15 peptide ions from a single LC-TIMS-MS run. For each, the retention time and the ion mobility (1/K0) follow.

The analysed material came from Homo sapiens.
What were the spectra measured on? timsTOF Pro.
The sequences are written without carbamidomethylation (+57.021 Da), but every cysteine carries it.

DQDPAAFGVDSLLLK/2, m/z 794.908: 85.8 min, 1/K0 1.052
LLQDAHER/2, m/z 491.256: 13.8 min, 1/K0 0.853
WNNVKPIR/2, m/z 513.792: 24.0 min, 1/K0 0.850
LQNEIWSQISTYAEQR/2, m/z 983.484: 77.2 min, 1/K0 1.145
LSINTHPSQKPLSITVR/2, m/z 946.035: 44.8 min, 1/K0 1.148
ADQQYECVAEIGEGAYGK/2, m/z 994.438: 54.4 min, 1/K0 1.139
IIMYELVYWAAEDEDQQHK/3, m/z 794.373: 88.4 min, 1/K0 1.021
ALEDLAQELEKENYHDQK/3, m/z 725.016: 57.7 min, 1/K0 0.972
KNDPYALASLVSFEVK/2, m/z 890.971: 79.0 min, 1/K0 1.123
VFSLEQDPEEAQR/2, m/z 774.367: 46.7 min, 1/K0 1.001
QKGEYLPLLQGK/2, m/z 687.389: 48.5 min, 1/K0 0.980
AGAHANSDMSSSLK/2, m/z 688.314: 17.9 min, 1/K0 0.955
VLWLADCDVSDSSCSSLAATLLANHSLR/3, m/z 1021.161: 91.8 min, 1/K0 1.224
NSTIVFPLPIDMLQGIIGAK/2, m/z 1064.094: 112.2 min, 1/K0 1.217
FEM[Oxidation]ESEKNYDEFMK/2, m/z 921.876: 43.3 min, 1/K0 1.111